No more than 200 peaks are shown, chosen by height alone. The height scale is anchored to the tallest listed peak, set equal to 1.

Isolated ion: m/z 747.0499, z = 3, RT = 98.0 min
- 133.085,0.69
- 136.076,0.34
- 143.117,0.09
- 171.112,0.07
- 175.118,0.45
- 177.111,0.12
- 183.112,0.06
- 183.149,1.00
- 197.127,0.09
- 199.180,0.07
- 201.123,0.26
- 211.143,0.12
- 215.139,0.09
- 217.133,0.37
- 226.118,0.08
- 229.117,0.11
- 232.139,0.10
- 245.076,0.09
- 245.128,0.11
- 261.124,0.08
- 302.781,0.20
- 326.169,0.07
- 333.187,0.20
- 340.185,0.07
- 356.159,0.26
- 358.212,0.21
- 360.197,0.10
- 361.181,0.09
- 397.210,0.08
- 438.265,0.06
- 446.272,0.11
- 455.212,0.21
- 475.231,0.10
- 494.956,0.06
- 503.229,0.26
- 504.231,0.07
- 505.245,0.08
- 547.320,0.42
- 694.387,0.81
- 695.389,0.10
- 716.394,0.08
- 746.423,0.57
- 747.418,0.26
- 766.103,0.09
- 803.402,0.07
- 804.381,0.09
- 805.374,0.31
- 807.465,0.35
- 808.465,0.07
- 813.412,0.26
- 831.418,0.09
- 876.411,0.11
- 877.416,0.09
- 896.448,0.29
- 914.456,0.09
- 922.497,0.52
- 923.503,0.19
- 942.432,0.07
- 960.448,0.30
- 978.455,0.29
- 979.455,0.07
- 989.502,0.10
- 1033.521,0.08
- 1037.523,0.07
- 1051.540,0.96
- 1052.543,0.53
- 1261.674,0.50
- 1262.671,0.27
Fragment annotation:
175.118 y1
232.139 y2
333.187 y3
446.272 y4
547.320 y5
694.387 y6
807.465 y7
922.497 y8
1051.540 y9
1261.674 y11
831.418 b7
978.455 b8
1033.521 y9-H2O
813.412 b7-H2O
914.456 b8-CH4SO
960.448 b8-H2O
183.149 internal PI-CO
197.127 internal TI-H2O
201.123 internal DI-CO
211.143 internal PI
215.139 internal TI
217.133 internal PF-CO
229.117 internal DI
245.076 internal ED
245.128 internal PF
261.124 internal LM(ox)
340.185 internal PIE
358.212 internal PFL
455.212 internal PIED
505.245 internal PFLM(ox)
695.389 y6+i
808.465 y7+i
923.503 y8+i
979.455 b8+i
1052.543 y9+i
1262.671 y11+i
Proposed peptides:
1. ETDKPFLM(ox)PIEDIFTITGR, probability 99%
Elemental formula: C101H159N23O32S
Calculated mass: 2238.1242 Da
Matched intensity: 65%
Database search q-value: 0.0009
Neutral mass: 2238.128 Da

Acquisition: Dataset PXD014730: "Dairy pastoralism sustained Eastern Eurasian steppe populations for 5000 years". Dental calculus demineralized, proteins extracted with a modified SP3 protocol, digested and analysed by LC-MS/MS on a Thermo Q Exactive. The sample: organism: Homo sapiens (ancient); material: dental calculus; extract: demineralized, SP3 protein extraction. Protein cleavage by trypsin. Note that the instrument was Q Exactive.